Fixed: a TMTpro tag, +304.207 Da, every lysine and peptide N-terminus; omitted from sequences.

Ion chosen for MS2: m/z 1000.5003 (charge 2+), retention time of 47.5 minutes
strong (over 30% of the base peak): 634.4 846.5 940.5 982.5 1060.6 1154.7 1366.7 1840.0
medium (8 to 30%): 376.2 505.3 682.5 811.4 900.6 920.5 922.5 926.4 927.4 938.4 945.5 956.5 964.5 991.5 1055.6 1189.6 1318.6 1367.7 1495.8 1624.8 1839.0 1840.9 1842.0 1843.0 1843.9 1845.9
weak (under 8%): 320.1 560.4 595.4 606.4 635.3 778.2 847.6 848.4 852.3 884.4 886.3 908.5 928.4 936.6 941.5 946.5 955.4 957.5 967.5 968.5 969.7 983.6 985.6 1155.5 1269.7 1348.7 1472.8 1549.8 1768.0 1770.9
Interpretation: AEEPDVDEESGSK, 99%
Molecular formula: C71[13C]14H136N16[15N]4O34
Calculated monoisotopic mass: 1998.9879 Da
Precursor mass error: -0.9 ppm
Protein match: Recombination repair protein 1 (Rrp1, P27864)
Species: Drosophila melanogaster
Peak assignments: b1+ 376.2, b2+ 505.3, y3+ 595.4, a3+ 606.4, b3+ 634.4, y4+ 682.5, y5+ 811.4, b5+ 846.5, b5+ 13C 847.6, y6-H2O+ 922.5, y6+ 940.5, y6+ 13C 941.5, b6+ 945.5, b6+ 13C 946.5, p-H2O++ 991.5, y7+ 1055.6, b7+ 1060.6, y8+ 1154.7, y8+ 13C 1155.5, b8+ 1189.6, y9+ 1269.7, b9+ 1318.6, y10-H2O+ 1348.7, y10+ 1366.7, y10+ 13C 1367.7, y11+ 1495.8, b12+ 1549.8, y12+ 1624.8

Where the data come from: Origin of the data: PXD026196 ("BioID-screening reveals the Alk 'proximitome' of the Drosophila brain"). The biological material was derived from Drosophila melanogaster. Sample details: material: larval brain; extract: streptavidin pull-down of biotinylated proteins. enzyme=trypsin. Mass spectrometer Orbitrap Fusion Lumos, fragmentation CID. MS2 resolution: low (0.5 m/z tolerance).